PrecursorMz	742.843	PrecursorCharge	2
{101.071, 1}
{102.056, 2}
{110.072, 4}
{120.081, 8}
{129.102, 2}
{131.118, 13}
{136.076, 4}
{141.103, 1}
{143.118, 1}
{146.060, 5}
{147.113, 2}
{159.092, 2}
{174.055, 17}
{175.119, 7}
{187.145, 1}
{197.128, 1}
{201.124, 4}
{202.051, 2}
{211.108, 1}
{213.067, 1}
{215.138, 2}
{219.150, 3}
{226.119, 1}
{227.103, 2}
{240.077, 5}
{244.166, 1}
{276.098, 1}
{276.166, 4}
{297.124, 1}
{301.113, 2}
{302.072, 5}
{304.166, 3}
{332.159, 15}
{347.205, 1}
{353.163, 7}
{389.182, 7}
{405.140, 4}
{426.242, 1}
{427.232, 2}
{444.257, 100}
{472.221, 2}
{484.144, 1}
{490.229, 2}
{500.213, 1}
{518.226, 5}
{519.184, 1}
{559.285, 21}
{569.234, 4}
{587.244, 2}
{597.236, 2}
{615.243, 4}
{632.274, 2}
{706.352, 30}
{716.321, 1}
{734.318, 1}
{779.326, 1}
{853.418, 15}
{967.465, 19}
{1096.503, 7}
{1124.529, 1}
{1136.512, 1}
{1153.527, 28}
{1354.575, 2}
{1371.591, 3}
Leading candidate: LW[Dioxidation]GENFFDPATR (0.90)
Formula: C68H93N17O21
Calculated mass: 1483.6732 Da
Explained intensity: 74%
Backbone bonds with an ion: 11 of 11
Species: Arabidopsis thaliana
Peaks accounted for: {"y4+": 444.257, "y6+": 706.352, "y10+": 1153.527, "y5+": 559.285, "y8+": 967.465, "b2+": 332.159, "y7+": 853.418, "immonium F": 120.081, "y9+": 1096.503, "y1+": 175.119, "b3+": 389.182, "b4+": 518.226, "b5-NH3+": 615.243, "y2+": 276.166, "internal W[Dioxidation]GE": 405.140, "a2+": 304.166, "y11+": 1371.591, "internal GEN": 301.113, "immonium W": 159.092, "a4+": 490.229, "b5+": 632.274, "immonium E": 102.056, "y4-NH3+": 427.232, "y11-NH3+": 1354.575, "y3+": 347.205, "b6+": 779.326, "internal W[Dioxidation]GEN": 519.184, "internal W[Dioxidation]G": 276.098, "y10-NH3+": 1136.512, "y4-H2O+": 426.242, "b4-H2O+": 500.213}

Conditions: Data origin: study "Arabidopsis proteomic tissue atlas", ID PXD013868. This sample is of Arabidopsis thaliana origin. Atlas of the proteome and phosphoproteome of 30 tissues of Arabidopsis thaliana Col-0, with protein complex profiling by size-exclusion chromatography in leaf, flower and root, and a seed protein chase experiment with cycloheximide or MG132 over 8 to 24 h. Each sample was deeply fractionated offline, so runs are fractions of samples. Proteins were proteolysed with trypsin. Tandem mass spectra were obtained on Q Exactive HF by means of HCD fragmentation.